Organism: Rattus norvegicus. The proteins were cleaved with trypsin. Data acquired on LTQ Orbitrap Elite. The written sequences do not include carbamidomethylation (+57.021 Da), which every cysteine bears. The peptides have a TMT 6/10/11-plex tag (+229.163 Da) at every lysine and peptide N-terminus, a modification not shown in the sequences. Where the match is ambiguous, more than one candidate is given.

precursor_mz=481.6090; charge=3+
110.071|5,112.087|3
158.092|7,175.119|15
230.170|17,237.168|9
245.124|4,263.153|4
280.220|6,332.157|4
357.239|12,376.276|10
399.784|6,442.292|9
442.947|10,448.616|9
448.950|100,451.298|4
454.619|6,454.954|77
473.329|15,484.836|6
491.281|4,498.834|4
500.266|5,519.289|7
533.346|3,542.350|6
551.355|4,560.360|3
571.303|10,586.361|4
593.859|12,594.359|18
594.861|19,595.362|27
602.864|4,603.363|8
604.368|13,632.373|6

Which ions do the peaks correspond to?
112.087: R-NH3 immonium; 158.092: y1-NH3+; 175.119: y1+; 230.170: whole tag; 245.124: y2-NH3+; 332.157: y3-NH3+; 357.239: b3-H3PO4++; 442.292: b5-H3PO4++; 448.950: precursor-H3PO4+++; 491.281: b5++; 498.834: b6-H3PO4++; 519.289: y5+; 542.350: b7-H3PO4++; 632.373: y6+

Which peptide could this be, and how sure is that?
KGS(+79.97)LGISSR
Assignment confidence: 99%
Not ruled out: none found

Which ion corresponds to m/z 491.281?
m/z 491.281, ion b5++, the first 5 residues (KGSLG), charge 2+.